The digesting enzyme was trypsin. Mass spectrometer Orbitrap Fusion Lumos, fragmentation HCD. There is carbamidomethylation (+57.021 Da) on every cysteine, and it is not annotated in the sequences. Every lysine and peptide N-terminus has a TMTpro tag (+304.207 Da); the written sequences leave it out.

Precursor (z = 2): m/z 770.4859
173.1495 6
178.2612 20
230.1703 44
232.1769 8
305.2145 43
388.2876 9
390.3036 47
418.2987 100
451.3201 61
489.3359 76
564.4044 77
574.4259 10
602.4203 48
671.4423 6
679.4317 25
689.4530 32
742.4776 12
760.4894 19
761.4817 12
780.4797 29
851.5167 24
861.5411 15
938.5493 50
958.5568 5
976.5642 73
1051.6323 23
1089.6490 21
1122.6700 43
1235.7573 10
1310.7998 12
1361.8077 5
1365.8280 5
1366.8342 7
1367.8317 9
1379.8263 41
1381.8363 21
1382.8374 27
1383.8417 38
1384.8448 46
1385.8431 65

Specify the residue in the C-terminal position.
Lysine, written K.

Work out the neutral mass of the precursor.
It is 1538.957 Da, since (m/z − 1.00728) × 2 gives that value.

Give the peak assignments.
451.3201 y1 +K
564.4044 y2 +L
679.4317 y3 +D
780.4797 y4 +T
851.5167 y5 +A
938.5493 y6 +S
1051.6323 y7 +L
1122.6700 y8 +A
418.2987 b1 +I
489.3359 b2 +A
602.4203 b3 +L
689.4530 b4 +S
760.4894 b5 +A
861.5411 b6 +T
976.5642 b7 +D
1089.6490 b8 +L
671.4423 b4-H2O
742.4776 b5-H2O
958.5568 b7-H2O
390.3036 a1
574.4259 a3
761.4817 p-H2O++
305.2145 intact tag

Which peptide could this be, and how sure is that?
1. IALSATDLK	99%

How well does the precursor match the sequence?
From the calculated m/z, 770.4837, an error of +2.8 ppm follows.

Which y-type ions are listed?
y1, y2, y3, y4, y5, y6, y7 and y8.

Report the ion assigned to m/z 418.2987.
For m/z 418.2987, the assignment is b1: the first residue (I), charge 1+.

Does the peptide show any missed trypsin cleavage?
None.